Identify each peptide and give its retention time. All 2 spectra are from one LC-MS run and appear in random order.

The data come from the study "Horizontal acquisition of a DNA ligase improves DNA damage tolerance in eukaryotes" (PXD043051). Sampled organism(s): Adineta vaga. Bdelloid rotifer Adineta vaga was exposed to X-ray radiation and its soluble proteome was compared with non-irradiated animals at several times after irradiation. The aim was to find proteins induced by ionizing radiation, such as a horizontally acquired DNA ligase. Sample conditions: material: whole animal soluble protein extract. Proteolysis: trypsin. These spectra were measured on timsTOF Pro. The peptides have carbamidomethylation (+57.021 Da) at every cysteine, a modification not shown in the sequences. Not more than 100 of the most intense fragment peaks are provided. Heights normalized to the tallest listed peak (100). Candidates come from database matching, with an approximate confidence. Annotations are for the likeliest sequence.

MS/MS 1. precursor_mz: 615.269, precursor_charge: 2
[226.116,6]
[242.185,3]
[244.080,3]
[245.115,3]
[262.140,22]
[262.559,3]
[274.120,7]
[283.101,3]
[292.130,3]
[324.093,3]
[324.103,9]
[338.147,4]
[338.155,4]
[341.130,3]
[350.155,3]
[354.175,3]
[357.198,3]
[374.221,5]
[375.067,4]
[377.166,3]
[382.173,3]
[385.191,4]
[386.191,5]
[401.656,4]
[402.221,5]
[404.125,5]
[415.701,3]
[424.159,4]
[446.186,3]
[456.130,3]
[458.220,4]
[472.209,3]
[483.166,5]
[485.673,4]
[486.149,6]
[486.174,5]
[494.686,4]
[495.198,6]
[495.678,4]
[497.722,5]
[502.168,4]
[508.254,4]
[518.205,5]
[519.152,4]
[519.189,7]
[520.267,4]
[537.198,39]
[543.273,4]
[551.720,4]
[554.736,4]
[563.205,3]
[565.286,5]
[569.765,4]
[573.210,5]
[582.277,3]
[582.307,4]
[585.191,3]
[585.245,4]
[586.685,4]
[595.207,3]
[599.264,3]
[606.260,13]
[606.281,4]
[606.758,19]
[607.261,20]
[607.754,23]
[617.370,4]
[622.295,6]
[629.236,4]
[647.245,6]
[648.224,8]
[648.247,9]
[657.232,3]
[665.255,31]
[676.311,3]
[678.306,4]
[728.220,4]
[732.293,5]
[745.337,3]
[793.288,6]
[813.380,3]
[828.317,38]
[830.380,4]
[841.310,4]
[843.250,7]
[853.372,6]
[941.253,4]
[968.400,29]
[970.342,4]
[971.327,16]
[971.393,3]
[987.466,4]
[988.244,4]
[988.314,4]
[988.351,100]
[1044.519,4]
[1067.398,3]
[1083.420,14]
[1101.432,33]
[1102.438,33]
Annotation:
262.140,y(2)
377.166,y(3)
537.198,y(4)
665.255,y(5)
828.317,y(6)
988.351,y(7)
494.686,y(7)++
1101.432,y(8)
242.185,b(2)
402.221,b(3)
565.286,b(4)
853.372,b(6)
968.400,b(7)
1083.420,b(8)
245.115,y(2)-NH3
519.189,y(4)-H2O
647.245,y(5)-H2O
648.224,y(5)-NH3
970.342,y(7)-H2O
971.327,y(7)-NH3
485.673,y(7)-H2O++
486.174,y(7)-NH3++
385.191,b(3)-NH3
676.311,b(5)-NH3
374.221,a(3)
606.260,precursor-H2O++
606.758,precursor-NH3++
274.120,int. IC
292.130,int. YQ
324.103,int. CY
404.125,int. QCD
519.152,int. QCDD
607.261,precursor-NH3++ M+1
1102.438,y(8) M+1
Peptide candidates:
* KICYQCDDK, 99%
Retention time: 3.4 min

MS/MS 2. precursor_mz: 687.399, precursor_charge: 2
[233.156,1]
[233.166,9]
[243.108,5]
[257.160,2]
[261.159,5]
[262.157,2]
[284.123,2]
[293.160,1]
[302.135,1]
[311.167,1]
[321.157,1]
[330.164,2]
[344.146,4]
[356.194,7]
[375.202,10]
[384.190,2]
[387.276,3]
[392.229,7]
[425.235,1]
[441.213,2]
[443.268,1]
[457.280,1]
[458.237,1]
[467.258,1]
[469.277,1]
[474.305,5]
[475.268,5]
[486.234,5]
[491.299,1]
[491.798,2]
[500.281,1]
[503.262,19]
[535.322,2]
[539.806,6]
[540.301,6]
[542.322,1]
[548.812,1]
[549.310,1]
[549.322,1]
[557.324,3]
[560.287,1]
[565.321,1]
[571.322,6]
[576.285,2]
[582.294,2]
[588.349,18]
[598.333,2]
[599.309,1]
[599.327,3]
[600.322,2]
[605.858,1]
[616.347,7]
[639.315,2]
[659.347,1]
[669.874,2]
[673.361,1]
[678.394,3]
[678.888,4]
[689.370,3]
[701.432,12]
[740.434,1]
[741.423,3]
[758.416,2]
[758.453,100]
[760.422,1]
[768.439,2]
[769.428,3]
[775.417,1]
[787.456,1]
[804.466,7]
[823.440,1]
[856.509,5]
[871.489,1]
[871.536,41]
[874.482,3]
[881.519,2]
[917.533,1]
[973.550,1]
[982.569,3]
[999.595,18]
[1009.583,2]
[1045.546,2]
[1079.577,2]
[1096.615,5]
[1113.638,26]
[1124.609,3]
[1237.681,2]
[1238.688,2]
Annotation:
387.276,y(3)
474.305,y(4)
588.349,y(5)
701.432,y(6)
758.453,y(7)
871.536,y(8)
999.595,y(9)
1113.638,y(10)
557.324,y(10)++
261.159,b(2)
375.202,b(3)
503.262,b(4)
616.347,b(5)
673.361,b(6)
257.160,y(2)-NH3
457.280,y(4)-NH3
571.322,y(5)-NH3
740.434,y(7)-H2O
741.423,y(7)-NH3
982.569,y(9)-NH3
491.299,y(9)-H2O++
1096.615,y(10)-NH3
548.812,y(10)-NH3++
486.234,b(4)-NH3
598.333,b(5)-H2O
768.439,b(7)-H2O
769.428,b(7)-NH3
233.166,a(2)
475.268,a(4)
678.394,precursor-H2O++
678.888,precursor-NH3++
243.108,int. NQ
356.194,int. INQ
469.277,int. INQI
549.310,y(10)-NH3++ M+1
Peptide candidates:
* FINQIGINSLVR, 99%
Retention time: 64.6 min